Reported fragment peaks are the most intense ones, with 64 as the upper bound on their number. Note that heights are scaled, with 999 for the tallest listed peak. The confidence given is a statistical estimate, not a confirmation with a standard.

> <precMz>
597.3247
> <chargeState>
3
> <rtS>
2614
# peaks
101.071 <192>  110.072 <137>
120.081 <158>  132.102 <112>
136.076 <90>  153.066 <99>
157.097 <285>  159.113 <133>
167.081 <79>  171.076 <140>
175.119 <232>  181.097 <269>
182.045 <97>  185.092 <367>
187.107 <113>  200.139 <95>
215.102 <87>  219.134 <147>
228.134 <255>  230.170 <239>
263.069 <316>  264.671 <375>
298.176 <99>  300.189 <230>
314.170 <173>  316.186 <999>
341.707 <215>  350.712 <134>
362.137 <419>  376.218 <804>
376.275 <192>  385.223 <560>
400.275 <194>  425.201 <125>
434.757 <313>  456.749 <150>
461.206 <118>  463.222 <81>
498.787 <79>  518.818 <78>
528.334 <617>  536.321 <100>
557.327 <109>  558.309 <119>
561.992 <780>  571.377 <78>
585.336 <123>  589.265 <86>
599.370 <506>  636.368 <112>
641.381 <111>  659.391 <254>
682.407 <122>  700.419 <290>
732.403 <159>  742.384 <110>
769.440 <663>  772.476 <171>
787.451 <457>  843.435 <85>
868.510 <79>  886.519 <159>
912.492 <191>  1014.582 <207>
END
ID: (+229.16)-GLQATSVQVVDM(+15.99)PSL
Confidence: 99%
Molecular formula: C74[13C]4H133N18[15N]O26S
Theoretical neutral mass: 1788.9494 Da
Precursor mass error: +1.6 ppm
Bonds covered: 11 of 14
Source protein: HPF/RaiA family ribosome-associated protein (DQK91_18340, A0A6P1ZBH0)
Position in protein: 175-189
Residues the ladder does not order: G1-L2, V9-D11
Annotation: 132.102: y1; 219.134: y2; 316.186: y3; 463.222: y4; 400.275: b2; 528.334: b3; 599.370: b4; 700.419: b5; 787.451: b6; 886.519: b7; 1014.582: b8; 298.176: y3-18; 682.407: b5-18; 769.440: b6-18; 868.510: b7-18; 571.377: a4; 314.170: internal-VVD; 362.137: internal-VDM(+15.99); 461.206: internal-VVDM(+15.99); 101.071: immonium Q; 230.170: whole tag

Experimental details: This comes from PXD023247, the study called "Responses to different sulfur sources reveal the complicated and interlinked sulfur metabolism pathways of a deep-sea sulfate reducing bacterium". The sample was sourced from Oceanidesulfovibrio marinus. Experimental condition: run type: fraction series; strain: CS1; material: cells. The enzyme used for digestion was trypsin. Instrument and fragmentation method: Q Exactive Plus, HCD.